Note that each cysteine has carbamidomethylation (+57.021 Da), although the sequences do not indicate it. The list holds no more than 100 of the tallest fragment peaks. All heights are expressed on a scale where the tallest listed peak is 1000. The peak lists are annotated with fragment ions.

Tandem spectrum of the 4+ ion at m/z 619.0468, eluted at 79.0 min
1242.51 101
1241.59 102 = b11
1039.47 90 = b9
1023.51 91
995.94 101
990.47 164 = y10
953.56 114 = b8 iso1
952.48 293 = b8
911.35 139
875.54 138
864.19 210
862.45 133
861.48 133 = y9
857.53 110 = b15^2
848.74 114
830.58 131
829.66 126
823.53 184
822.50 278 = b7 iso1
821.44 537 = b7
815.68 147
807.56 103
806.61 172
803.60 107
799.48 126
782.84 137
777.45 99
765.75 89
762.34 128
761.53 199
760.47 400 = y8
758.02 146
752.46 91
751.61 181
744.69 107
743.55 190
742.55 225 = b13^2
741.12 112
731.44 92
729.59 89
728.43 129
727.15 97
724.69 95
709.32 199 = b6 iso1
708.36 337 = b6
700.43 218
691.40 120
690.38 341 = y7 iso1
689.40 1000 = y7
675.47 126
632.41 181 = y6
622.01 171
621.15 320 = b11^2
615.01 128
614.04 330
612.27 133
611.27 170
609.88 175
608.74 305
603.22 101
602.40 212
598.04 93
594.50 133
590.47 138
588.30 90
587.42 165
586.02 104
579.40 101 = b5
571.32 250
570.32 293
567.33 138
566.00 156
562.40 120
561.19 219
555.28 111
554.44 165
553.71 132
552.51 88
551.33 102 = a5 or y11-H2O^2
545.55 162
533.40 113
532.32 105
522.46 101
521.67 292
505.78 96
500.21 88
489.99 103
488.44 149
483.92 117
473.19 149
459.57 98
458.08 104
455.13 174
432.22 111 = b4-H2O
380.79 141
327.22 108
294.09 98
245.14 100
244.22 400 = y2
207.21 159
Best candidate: SFSKEELMSSDLEETAGSTSIPK
Match probability: 99%
Error: +0.1 ppm
Intensity explained: 33%
Neutral mass: 2472.158 Da
Order not fixed by the main ion series: S1-E5, S10-D11, L12-E13, S18-I21, P22-K23

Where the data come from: Source species: Homo sapiens. Experimental condition: strain: HEK293 Flp-In T-REx; material: centrosome-nucleus complexes; extract: streptavidin pull-down (BioID). The sample was digested using trypsin. Instrument used: Orbitrap Fusion. Fragmentation used: CID. Fragment m/z values are accurate only to about 0.5.